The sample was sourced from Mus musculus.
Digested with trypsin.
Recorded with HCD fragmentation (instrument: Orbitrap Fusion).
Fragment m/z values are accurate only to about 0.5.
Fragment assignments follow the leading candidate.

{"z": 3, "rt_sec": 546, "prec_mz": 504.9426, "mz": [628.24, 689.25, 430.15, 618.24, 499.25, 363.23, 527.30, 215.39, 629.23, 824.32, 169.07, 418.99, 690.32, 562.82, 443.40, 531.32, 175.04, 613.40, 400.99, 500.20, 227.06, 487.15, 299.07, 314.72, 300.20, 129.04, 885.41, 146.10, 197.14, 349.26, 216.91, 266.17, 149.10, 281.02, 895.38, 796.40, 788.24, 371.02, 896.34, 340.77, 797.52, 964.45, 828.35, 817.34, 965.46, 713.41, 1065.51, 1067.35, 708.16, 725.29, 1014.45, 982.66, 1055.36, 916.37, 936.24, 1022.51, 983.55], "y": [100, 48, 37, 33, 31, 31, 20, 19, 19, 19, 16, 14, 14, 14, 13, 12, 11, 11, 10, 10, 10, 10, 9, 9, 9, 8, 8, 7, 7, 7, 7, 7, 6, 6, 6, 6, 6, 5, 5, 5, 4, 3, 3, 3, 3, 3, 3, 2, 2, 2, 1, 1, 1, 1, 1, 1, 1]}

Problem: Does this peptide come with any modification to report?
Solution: Modifications to report: none.

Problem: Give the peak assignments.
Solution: 175.04 y1+; 430.15 y4+; 531.32 y5+; 266.17 y5++; 618.24 y6+; 689.25 y7+; 788.24 y8+; 885.41 y9+; 443.40 y9++; 1014.45 y10+; 499.25 b5+; 628.24 b6+; 314.72 b6++; 725.29 b7+; 363.23 b7++; 824.32 b8+; 895.38 b9+; 613.40 y13-H2O++; 964.45 b10-H2O+; 1065.51 b11-H2O+; 500.20 b5+ 13C; 629.23 b6+ 13C; 690.32 y7+ 13C

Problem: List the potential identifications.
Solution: LRSAAEPVASTPASR
Reliability: almost certain

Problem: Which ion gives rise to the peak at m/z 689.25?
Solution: m/z 689.25, ion y7+, the last 7 residues (ASTPASR), charge 1+.

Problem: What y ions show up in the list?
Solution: y1, y4, y5, y6, y7, y8, y9 and y10.